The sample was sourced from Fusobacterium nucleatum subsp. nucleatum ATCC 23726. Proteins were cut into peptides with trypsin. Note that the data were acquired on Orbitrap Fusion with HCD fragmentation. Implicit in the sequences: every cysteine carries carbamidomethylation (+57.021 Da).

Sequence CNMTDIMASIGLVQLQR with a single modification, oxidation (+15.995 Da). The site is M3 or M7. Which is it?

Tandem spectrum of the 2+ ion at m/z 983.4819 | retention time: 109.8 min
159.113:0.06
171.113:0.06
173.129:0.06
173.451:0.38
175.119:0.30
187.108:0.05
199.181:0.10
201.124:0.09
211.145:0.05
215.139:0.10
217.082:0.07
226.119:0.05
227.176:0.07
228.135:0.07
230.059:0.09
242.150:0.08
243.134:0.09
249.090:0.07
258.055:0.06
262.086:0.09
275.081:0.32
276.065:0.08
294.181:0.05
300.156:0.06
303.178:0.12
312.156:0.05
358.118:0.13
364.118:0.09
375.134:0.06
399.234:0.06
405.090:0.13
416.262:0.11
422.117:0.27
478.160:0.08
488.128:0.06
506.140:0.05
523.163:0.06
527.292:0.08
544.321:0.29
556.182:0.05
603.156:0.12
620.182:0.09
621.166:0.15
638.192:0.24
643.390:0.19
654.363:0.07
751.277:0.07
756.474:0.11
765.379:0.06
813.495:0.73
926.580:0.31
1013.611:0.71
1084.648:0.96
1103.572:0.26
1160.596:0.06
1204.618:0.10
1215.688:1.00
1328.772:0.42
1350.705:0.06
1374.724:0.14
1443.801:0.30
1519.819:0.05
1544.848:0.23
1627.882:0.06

The modification is placed on M3, which gives CNM(ox)TDIMASIGLVQLQR. Evidence: y11 at 1215.688, y12 at 1328.772 and y13 at 1443.801. Fits M3. Does not fit M7.

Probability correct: 99%
Fragment assignments: 1215.69 y11; 1084.65 y10; 813.50 y7; 1013.61 y9; 1328.77 y12; 275.08 b2; 926.58 y8; 1443.80 y13; 175.12 y1; 544.32 y4; 422.12 b3; 638.19 b5; 1544.85 y14; 643.39 y5; 621.17 b5-NH3; 358.12 b3-CH4SO; 405.09 b3-NH3; 303.18 y2; 756.47 y6; 416.26 y3; 201.12 SI internal; 364.12 M(ox)TD internal; 620.18 b5-H2O; 262.09 NM(ox) internal; 242.15 QL internal; 478.16 NM(ox)TD internal; 527.29 y4-NH3; 751.28 b6; 249.09 M(ox)T internal; 228.14 VQ internal; 217.08 TD internal; 171.11 IG internal; 258.06 b2-NH3; 1627.88 y15-CH4SO; 523.16 b4; 173.13 SI-CO internal; 399.23 y3-NH3; 506.14 b4-NH3